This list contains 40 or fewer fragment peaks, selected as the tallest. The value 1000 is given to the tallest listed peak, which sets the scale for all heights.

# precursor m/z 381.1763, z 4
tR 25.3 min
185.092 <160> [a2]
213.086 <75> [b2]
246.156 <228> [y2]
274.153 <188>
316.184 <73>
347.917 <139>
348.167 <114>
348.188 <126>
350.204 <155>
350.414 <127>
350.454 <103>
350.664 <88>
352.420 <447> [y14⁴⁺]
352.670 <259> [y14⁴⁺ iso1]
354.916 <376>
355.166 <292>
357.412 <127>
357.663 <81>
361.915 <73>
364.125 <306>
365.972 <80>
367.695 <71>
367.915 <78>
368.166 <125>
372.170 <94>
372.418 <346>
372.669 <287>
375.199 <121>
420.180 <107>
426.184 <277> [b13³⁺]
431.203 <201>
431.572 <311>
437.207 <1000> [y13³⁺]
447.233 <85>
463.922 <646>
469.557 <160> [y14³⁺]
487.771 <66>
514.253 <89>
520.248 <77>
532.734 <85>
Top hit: DPGAHSLGHMGTDAR, 60%
Measured neutral mass: 1520.676 Da

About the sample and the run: The origin of the sample is Mus musculus. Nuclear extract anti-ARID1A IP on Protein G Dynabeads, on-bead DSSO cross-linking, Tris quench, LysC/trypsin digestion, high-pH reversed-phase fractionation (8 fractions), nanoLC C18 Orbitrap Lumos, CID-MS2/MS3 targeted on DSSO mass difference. The sample: strain: mouse embryonic stem cells; material: nuclear extract; treatment: DSSO cross-linking; extract: anti-ARID1A immunoprecipitation, high-pH reversed-phase fractionated. Enzyme: trypsin. The fragmentation method was CID, and the measurements were made on Orbitrap Fusion Lumos.